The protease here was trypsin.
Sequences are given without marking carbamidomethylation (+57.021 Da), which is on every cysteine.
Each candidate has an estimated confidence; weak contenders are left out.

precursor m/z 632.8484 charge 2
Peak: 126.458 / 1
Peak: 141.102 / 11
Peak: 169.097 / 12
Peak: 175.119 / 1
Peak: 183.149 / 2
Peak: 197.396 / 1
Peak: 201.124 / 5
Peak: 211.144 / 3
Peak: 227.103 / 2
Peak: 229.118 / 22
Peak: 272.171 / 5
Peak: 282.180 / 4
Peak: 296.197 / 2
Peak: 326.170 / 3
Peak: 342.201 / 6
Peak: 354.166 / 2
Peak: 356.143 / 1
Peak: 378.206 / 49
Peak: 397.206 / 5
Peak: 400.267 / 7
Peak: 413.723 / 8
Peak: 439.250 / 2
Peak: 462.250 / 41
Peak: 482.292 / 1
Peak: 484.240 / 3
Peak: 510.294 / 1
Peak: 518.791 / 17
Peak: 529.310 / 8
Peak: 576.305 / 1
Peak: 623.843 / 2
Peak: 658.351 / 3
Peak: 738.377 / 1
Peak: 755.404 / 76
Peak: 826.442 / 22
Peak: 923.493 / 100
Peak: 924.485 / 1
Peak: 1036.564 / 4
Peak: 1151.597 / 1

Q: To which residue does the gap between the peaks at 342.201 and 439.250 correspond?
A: The gap amounts to 97.049; the matching residue is proline (P) at residue mass 97.053.

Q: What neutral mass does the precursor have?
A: 1263.682 Da, calculated as (m/z − 1.00728) × 2.

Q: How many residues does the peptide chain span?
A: 11 amino acid residues.

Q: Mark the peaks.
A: y1 +R 175.12; y2 +P 272.17; y3 +K 400.27; y4 +E 529.31; y5 +E 658.35; y6 +P 755.40; y6++ 378.21; y7 +A 826.44; y7++ 413.72; y8 +P 923.49; y8++ 462.25; y9++ +L 518.79; y10 +D 1151.60; y10++ 576.31; b2 +LD 229.12; b3 +L 342.20; b4 +P 439.25; b5 +A 510.29; y6-NH3 738.38; a2 201.12; parent-H2O++ 623.84; int(PA-CO) 141.10; int(PA) 169.10; int(LP-CO) 183.15; int(LP) 211.14; int(PE) 227.10; int(LPA) 282.18; int(DLP) 326.17; int(PEE) 356.14; int(DLPA) 397.21; int(PEEK) 484.24

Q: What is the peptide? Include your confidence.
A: LDLPAPEEKPR
How sure: firm
Other contenders: n/a